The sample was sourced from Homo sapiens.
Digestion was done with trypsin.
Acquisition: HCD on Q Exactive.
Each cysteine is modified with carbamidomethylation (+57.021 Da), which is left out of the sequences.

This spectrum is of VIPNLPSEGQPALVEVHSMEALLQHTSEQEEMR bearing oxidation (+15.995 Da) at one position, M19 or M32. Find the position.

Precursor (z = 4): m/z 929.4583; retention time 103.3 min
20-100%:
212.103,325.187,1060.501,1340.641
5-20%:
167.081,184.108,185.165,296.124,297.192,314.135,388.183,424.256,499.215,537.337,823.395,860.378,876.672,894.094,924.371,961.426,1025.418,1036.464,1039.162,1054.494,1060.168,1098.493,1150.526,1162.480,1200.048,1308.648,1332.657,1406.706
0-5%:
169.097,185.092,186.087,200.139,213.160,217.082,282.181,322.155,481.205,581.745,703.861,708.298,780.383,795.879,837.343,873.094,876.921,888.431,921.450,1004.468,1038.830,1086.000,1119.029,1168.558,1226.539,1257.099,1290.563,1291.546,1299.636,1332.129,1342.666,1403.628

The modification is located at M32, i.e. VIPNLPSEGQPALVEVHSMEALLQHTSEQEEM(ox)R. There is a fit between y7 at 924.371, y8 at 1025.418 and y9 at 1162.480 and M32, and none between y7 at 924.371, y8 at 1025.418 and y9 at 1162.480 and M19.

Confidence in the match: 0.99
Fragment ions: y2 +M(ox)R = 322.155; y5 +QEE = 708.298; y6 +E = 837.343; y7 +S = 924.371; y8 +T = 1025.418; y9 +H = 1162.480; y9 2+ = 581.745; y11 +LQ = 1403.628; y17 2+ = 1036.464; y18 2+ +V = 1086.000; y19 2+ +E = 1150.526; y20 2+ +V = 1200.048; y23 2+ +PAL = 1340.641; y23 3+ = 894.094; y28 3+ = 1060.168; b2 +VI = 213.160; b4 +PN = 424.256; b5 +L = 537.337; y7-CH4SO = 860.378; y8-CH4SO = 961.426; y10-CH4SO = 1226.539; y17-CH4SO 2+ = 1004.468; y23-CH4SO 2+ = 1308.648; y23-NH3 2+ = 1332.129; a2 = 185.165; int. PAL = 282.181; int. PSE-H2O = 296.124; int. PSE = 314.135; int. IPN = 325.187; int. PSEGQ = 499.215; y28 3+ isotope = 1060.501